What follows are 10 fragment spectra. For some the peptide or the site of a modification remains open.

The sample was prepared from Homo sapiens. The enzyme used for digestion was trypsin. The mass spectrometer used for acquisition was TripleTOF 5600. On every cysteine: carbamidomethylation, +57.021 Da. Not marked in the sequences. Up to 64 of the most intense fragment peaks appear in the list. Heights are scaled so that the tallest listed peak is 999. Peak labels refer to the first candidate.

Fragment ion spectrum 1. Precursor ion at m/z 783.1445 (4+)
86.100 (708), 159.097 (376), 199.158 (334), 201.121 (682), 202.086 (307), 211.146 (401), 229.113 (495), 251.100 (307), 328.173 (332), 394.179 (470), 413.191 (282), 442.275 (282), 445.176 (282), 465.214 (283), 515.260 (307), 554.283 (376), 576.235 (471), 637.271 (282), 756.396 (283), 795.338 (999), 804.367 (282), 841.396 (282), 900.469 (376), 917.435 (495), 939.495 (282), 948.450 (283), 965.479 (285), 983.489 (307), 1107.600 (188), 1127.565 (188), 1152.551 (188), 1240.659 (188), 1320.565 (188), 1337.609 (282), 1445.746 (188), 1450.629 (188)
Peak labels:
- 394.18: y3
- 637.27: y5
- 795.34: y7
- 229.11: b2
- 804.37: b6
- 917.44: b7
- 1127.57: b9
- 1240.66: b10
- 201.12: a2
Plausible peptides:
1. VEPEWYIPIIPMVLINGAEGIGTGWSCK - 90%

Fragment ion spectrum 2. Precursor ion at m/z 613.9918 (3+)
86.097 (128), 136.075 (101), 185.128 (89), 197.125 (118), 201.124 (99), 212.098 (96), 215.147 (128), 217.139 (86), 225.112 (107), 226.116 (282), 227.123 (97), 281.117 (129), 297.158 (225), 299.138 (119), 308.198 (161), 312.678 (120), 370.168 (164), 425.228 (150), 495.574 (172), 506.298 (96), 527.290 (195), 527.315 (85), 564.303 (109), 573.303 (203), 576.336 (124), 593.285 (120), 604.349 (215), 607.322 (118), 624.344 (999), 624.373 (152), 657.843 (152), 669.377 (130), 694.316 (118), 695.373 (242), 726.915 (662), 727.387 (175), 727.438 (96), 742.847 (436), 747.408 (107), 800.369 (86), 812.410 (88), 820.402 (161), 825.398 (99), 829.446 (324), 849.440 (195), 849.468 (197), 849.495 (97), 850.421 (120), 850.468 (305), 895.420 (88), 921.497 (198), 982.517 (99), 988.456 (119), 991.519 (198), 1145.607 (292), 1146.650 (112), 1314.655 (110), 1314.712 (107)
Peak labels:
- 527.29: y5
- 624.34: y6
- 312.68: y6^2
- 849.47: y8
- 425.23: y8^2
- 1145.61: y11
- 573.30: y11^2
- 726.92: y14^2
- 695.37: b8
- 991.52: b11
- 607.32: y6-NH3
- 564.30: y11-H2O^2
- 669.38: y13-H2O^2
- 299.14: b4-H2O
- 370.17: b5-H2O
- 297.16: int PQA
- 308.20: int PPL
- 604.35: int PPLPQA
- 86.10: immonium L/I
Plausible peptides:
1. ASASAPPLPQAPQPPAPSR - 90%

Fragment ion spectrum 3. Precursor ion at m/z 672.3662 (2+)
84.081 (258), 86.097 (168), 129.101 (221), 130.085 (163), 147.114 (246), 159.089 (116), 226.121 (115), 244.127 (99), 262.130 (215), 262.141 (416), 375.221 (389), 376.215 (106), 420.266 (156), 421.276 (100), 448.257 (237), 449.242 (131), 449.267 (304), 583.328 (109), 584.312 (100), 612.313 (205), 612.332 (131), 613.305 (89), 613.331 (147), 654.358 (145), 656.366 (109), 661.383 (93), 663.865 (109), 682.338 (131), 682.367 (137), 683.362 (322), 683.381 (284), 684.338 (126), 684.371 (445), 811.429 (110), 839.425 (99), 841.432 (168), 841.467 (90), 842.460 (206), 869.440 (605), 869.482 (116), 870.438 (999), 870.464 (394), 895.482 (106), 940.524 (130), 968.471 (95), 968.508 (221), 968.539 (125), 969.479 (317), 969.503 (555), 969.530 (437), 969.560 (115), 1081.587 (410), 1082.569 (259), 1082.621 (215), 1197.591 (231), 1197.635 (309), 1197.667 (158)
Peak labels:
- 147.11: y1
- 375.22: y3
- 244.13: b2
- 841.43: b7
- 969.50: b9
- 1197.59: b11
- 129.10: y1-H2O
- 130.09: y1-NH3
- 1082.57: y10-H2O
- 226.12: b2-H2O
- 84.08: immonium K-NH3
- 86.10: immonium L/I
Plausible peptides:
1. KDQDQIIAGVEK - 85%

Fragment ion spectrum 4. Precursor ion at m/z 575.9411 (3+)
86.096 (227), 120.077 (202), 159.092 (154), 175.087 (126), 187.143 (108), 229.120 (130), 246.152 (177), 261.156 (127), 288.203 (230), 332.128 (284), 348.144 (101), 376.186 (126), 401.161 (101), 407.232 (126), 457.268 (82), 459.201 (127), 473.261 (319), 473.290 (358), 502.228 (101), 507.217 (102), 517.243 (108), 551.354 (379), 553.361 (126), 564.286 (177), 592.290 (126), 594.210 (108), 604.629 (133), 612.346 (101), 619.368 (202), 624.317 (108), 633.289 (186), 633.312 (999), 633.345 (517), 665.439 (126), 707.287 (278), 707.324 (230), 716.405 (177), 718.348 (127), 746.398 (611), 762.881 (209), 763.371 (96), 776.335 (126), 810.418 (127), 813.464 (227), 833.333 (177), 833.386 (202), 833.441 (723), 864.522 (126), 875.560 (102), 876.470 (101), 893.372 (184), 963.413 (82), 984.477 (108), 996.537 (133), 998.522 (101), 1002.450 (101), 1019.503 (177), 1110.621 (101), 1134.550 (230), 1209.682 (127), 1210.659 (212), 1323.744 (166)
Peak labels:
- 246.15: y2
- 473.29: y4
- 633.31: y5
- 746.40: y6
- 833.44: y7
- 1019.50: y8
- 1134.55: y9
- 624.32: y10^2
- 332.13: b3
- 592.29: b5
- 893.37: b7
- 175.09: a2
- 564.29: a5
- 376.19: int FLD
- 459.20: int CNLA
- 502.23: int LDWS
- 86.10: immonium L/I
- 159.09: immonium W
Plausible peptides:
1. MAEFLDWSLCNLAR - 99%

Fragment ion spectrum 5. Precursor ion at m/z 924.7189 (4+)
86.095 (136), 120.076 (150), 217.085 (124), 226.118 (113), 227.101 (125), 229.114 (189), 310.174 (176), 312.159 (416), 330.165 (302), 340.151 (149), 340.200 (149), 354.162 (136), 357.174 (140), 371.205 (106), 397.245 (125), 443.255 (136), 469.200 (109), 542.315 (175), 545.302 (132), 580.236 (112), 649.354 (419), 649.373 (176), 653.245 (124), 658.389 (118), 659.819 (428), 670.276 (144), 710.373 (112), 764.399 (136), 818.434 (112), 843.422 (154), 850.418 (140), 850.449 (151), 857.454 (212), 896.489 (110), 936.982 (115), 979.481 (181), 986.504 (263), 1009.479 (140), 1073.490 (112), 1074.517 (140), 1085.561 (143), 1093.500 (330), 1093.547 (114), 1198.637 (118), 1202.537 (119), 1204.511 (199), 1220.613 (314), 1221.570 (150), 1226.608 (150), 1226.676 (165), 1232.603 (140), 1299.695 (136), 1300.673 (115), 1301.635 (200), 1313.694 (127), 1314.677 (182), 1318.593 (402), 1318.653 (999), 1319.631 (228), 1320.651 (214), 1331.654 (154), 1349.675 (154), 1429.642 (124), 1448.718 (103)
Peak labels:
- 310.17: y2
- 649.35: y5
- 850.42: y7
- 979.48: y8
- 1093.50: y9
- 1221.57: y10
- 1318.65: y11
- 659.82: y11^2
- 229.11: b2
- 330.17: b3
- 443.26: b4
- 542.32: b5
- 818.43: b7
- 1299.70: b11
- 764.40: b13^2
- 1429.64: y12-NH3
- 312.16: b3-H2O
- 936.98: b16-H2O^2
- 226.12: int QP
- 227.10: int PE
- 469.20: int PQNE
- 670.28: int PQNESN
- 86.10: immonium L/I
Plausible peptides:
1. LDTLVEFPIRDLDFSEFVIQPQNESNPELYK - 90%

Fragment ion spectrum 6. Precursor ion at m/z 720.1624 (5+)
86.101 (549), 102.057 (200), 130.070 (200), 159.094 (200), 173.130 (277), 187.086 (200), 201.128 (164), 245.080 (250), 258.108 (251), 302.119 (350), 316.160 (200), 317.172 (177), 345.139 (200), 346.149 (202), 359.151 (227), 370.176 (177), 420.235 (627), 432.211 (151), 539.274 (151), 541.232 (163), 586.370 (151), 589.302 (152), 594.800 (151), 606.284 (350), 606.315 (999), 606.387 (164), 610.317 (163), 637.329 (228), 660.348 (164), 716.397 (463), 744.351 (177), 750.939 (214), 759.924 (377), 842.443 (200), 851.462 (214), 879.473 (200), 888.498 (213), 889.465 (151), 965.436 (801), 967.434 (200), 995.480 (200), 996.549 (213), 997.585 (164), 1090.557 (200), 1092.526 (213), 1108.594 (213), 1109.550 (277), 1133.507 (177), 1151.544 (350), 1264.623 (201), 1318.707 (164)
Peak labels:
- 420.24: y3
- 606.28: y5
- 965.44: y8
- 1151.54: y9
- 1264.62: y10
- 995.48: b8
- 1318.71: b11
- 716.40: b12^2
- 759.92: b13^2
- 1133.51: y9-H2O
- 1090.56: b9-H2O
- 594.80: b10-NH3^2
- 879.47: b15-H2O^2
- 102.06: a1
- 159.09: immonium W
Plausible peptides:
1. EKEERPPELPLLSEQLSLDELWDMLGECLK - 90%

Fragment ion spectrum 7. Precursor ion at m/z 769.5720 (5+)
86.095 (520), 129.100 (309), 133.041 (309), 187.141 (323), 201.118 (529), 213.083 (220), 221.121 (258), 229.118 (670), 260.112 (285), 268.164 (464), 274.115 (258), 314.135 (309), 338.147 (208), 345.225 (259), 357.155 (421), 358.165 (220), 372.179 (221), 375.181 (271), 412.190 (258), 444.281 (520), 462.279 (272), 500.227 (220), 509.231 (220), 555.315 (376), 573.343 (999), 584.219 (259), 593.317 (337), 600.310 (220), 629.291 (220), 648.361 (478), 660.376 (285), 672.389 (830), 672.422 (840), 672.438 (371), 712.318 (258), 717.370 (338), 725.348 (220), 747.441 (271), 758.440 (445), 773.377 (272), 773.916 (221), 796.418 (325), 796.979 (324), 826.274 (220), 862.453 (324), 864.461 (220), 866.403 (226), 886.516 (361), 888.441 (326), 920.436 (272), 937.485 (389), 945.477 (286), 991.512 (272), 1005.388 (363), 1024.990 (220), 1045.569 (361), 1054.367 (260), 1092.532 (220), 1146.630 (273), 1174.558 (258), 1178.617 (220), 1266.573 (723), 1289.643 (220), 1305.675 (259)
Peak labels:
- 345.23: y3
- 573.34: y5
- 773.38: y14^2
- 888.44: y16^2
- 1024.99: y18^2
- 1289.64: y23^2
- 229.12: b2
- 358.17: b3
- 1266.57: b11
- 555.32: y5-H2O
- 584.22: b5-H2O
- 338.15: int AEH
- 86.10: immonium L/I
Plausible peptides:
1. VEEEDDAEHVLALTMLCLTEGAKDECNVVEVVAR - 60%

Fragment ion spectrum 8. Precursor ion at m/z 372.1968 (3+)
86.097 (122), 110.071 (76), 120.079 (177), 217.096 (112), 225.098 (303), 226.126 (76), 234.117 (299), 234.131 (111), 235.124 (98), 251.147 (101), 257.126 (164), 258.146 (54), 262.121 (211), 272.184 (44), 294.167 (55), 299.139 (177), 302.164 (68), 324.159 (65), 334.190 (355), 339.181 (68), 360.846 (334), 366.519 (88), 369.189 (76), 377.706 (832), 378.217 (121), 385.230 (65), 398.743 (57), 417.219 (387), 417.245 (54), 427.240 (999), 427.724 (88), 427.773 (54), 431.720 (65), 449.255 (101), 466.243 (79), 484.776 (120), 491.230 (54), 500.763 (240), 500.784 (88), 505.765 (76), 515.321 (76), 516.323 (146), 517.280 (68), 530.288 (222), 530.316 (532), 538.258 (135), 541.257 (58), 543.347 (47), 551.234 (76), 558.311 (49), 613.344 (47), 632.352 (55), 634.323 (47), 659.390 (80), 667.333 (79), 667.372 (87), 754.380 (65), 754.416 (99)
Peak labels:
- 417.22: y3
- 530.32: y4
- 667.37: y5
- 334.19: y5^2
- 754.42: y6
- 377.71: y6^2
- 427.24: y7^2
- 500.78: y8^2
- 262.12: b2
- 369.19: y6-NH3^2
- 366.52: precursor-NH3^3
- 86.10: immonium L/I
- 110.07: immonium H
- 120.08: immonium F
Plausible peptides:
1. NFVSHLNQR - 99%

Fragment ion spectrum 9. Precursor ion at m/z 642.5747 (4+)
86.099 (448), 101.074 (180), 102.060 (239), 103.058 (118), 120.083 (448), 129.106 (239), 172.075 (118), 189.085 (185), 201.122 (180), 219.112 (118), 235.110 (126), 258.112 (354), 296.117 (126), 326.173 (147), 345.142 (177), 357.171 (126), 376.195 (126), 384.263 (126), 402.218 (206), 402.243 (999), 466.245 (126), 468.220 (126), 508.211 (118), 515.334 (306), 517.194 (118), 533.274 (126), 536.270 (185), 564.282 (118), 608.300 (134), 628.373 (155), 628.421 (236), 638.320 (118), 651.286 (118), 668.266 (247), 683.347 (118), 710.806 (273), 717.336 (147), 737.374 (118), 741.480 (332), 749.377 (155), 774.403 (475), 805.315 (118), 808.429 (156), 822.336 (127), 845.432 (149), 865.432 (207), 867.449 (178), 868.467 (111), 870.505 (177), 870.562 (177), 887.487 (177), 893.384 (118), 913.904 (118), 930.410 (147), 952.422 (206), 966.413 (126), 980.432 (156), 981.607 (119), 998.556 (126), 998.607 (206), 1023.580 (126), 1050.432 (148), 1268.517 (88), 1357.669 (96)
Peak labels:
- 402.24: y4
- 741.48: y7
- 998.61: y9
- 808.43: y15^2
- 172.08: b2
- 952.42: b9
- 1268.52: b12
- 913.90: b17^2
- 1050.43: b10-NH3
- 638.32: precursor-NH3^4
- 86.10: immonium L/I
- 120.08: immonium F
Plausible peptides:
1. NGPGFHNDIDSNSTIQEILIPASK - 90%

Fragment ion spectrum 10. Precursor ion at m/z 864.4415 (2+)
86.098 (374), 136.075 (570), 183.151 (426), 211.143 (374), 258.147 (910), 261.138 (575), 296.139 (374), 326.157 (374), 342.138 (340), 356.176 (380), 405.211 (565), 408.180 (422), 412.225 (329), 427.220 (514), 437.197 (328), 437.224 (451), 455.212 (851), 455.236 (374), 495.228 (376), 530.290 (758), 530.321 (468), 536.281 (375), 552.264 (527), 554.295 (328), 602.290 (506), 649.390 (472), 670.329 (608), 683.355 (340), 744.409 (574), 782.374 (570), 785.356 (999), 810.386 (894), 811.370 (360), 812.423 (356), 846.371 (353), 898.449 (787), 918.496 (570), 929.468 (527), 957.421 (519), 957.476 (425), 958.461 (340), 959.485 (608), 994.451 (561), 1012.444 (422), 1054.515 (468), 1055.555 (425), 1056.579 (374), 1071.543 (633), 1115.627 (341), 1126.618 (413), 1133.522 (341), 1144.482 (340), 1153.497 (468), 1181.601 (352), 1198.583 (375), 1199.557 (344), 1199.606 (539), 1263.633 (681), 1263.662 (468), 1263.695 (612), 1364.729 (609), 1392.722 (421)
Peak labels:
- 530.29: y5
- 918.50: y8
- 1055.56: y9
- 1126.62: y10
- 455.21: b4
- 602.29: b5
- 810.39: b7
- 1198.58: b10
- 258.15: y2-NH3
- 437.20: b4-H2O
- 782.37: b14-H2O^2
- 427.22: a4
- 86.10: immonium L/I
Plausible peptides:
1. [Gln->pyro-Glu]-QTELFAHFIQPSAQK - 90%